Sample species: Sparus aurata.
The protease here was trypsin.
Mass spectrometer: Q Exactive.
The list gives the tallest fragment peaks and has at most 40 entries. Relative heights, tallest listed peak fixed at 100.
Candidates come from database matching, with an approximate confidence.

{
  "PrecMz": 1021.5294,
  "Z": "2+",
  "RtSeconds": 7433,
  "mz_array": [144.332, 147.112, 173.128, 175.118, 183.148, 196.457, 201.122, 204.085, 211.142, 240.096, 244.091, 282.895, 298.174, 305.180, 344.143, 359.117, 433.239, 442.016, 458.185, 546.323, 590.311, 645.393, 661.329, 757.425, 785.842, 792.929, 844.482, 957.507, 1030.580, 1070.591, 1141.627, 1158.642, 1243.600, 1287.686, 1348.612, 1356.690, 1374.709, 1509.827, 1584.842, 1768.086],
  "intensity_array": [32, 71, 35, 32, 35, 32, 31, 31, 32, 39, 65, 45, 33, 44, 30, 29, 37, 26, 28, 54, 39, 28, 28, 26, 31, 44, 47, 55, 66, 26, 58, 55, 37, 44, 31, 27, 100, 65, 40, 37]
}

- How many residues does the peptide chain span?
  The peptide is 19 residues long.

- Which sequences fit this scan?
  VDENPLSEQSVAQVLQSAK - very likely, 90%

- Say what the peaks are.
  147.112 y1; 183.148 internal PL-28; 201.122 y2-17; 211.142 internal PL; 244.091 internal EN; 298.174 internal PLS; 305.180 y3; 344.143 b3; 359.117 internal DEN; 433.239 y4; 458.185 b4; 546.323 y5; 645.393 y6; 792.929 y15^2; 844.482 y8; 1030.580 y10; 1141.627 y11-17; 1158.642 y11; 1287.686 y12; 1356.690 y13-18; 1374.709 y13; 1584.842 y15

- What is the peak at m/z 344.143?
  m/z 344.143: b3, the first 3 residues (VDE), charge 1+.